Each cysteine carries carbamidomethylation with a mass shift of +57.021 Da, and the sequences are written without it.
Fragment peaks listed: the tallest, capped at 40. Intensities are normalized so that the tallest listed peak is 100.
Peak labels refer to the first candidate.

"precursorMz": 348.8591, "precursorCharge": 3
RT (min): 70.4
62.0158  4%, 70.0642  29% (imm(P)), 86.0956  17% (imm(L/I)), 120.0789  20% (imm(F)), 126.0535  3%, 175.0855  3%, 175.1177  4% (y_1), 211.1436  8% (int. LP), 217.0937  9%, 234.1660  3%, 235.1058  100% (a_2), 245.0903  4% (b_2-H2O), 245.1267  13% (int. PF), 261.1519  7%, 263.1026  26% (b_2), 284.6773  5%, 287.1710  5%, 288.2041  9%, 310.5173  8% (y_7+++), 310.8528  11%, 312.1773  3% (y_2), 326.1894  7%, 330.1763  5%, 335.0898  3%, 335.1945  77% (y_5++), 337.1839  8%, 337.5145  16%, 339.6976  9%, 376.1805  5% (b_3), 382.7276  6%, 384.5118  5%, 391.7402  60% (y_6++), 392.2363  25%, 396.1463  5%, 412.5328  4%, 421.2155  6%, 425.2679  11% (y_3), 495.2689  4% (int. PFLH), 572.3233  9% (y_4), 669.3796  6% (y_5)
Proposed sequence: DFLPFLHR
P(correct): 0.99
Mods: none
Molecular formula: C51H73N13O11
Monoisotopic mass: 1043.5553 Da
Precursor mass error: +0.2 ppm
Intensity explained: 72%
Backbone bonds with an ion: 7 of 7
Protein match: Ribonuclease (L484_011603, W9RKR0)
Residues: 574-581

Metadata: The sample material stems from Morus alba. The sample: material: suspension culture cells; extract: total protein, phenol extraction, tryptic digest. Digestion: trypsin. How were the spectra acquired? On 6550 iFunnel Q-TOF LC/MS, using CID.